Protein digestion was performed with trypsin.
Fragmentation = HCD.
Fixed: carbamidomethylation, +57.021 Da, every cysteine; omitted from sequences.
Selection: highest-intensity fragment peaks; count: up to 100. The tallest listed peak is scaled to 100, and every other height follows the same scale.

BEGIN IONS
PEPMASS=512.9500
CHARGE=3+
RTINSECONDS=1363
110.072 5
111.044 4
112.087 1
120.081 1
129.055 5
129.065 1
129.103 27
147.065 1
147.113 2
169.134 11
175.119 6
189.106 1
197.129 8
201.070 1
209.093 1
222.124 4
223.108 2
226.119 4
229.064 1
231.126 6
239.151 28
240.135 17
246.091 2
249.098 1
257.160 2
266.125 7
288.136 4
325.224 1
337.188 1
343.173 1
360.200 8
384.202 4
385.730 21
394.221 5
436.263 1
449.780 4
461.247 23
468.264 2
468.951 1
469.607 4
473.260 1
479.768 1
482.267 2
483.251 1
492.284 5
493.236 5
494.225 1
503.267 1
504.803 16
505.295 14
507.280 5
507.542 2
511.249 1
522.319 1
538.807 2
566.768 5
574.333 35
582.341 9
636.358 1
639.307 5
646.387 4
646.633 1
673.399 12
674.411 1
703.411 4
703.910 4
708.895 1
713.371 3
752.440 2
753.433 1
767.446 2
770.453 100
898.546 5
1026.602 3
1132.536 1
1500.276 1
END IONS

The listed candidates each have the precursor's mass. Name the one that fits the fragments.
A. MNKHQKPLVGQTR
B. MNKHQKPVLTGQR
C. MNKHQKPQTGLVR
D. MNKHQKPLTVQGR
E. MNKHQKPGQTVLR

B, MNKHQKPVLTGQR. Totals of matched b and y ions: 17 for A, 20 for B, 14 for C, 15 for D and 15 for E.

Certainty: high, 90%
Ion assignments:
| m/z | ion |
|---|---|
| 110.072 | imm H |
| 112.087 | imm R-NH3 |
| 169.134 | internal PV-CO |
| 175.119 | y1 |
| 197.129 | internal PV |
| 222.124 | y4-H2O²⁺ |
| 229.064 | b2-NH3 |
| 231.126 | y4²⁺ |
| 246.091 | b2 |
| 257.160 | internal QK |
| 266.125 | internal HQ |
| 325.224 | internal KPV |
| 343.173 | y3-NH3 |
| 360.200 | y3 |
| 384.202 | b6²⁺ |
| 385.730 | y7²⁺ |
| 394.221 | internal KHQ |
| 449.780 | y8²⁺ |
| 461.247 | y4 |
| 473.260 | b8-H2O²⁺ |
| 482.267 | b8²⁺ |
| 483.251 | a4 |
| 493.236 | b4-H2O |
| 494.225 | b4-NH3 |
| 504.803 | y9-H2O²⁺ |
| 505.295 | y9-NH3²⁺ |
| 507.280 | parent-NH3³⁺ |
| 511.249 | b4 |
| 522.319 | internal KHQK |
| 538.807 | b9²⁺ |
| 574.333 | y5 |
| 582.341 | y10²⁺ |
| 639.307 | b5 |
| 646.387 | y11²⁺ |
| 673.399 | y6 |
| 703.411 | y12²⁺ |
| 703.910 | y12²⁺ iso1 |
| 752.440 | y7-H2O |
| 753.433 | y7-NH3 |
| 770.453 | y7 |
| 898.546 | y8 |
| 1026.602 | y9 |